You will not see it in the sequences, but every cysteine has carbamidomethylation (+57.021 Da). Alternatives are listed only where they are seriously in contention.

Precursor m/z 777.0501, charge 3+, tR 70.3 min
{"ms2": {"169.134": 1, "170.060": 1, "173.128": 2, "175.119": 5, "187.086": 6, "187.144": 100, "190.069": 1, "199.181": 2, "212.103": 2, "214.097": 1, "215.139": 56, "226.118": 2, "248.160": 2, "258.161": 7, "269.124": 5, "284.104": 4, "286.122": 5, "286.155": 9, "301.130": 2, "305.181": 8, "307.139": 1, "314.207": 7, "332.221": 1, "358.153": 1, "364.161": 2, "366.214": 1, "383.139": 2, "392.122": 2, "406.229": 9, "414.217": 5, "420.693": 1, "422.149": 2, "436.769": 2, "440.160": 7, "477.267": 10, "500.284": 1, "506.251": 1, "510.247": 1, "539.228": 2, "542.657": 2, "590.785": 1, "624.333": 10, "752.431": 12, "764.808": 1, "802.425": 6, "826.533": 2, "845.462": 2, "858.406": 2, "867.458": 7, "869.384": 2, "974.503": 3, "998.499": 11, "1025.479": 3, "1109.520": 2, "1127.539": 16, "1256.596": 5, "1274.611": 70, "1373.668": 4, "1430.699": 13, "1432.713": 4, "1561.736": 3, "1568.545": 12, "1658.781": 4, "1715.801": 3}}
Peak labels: {"a2": 187.144, "y11": 1274.611, "b2": 215.139, "y10": 1127.539, "y13": 1430.699, "y7": 752.431, "y9": 998.499, "y5": 477.267, "y6": 624.333, "int. VW": 286.155, "y4": 406.229, "y3": 305.181, "int. VW-CO": 258.161, "y8": 867.458, "b3": 314.207, "int. NGP": 269.124, "y11-H2O": 1256.596, "int. GPM": 286.122, "y12": 1373.668, "y15": 1658.781, "y14": 1561.736, "y16": 1715.801, "y16++": 858.406, "y2": 248.160, "y10-H2O": 1109.520, "int. WN": 301.130, "b4": 500.284, "int. WNG": 358.153}
Best hit: TIVWNGPMGVFEMDKFATGTK - firm, 99%
Elemental formula: C106H161N25O30S2; Theoretical neutral mass: 2328.1283 Da; Precursor mass error: +0.1 ppm; Bonds covered: 18 of 20; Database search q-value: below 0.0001

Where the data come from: Sample source (organism): Schistosoma mansoni. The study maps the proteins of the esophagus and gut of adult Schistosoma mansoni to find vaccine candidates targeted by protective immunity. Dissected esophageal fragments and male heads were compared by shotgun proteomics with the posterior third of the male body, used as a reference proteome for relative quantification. The sample: material: esophageal fragment; time: adult, 45 days after mouse infection. Proteolysis was carried out with trypsin.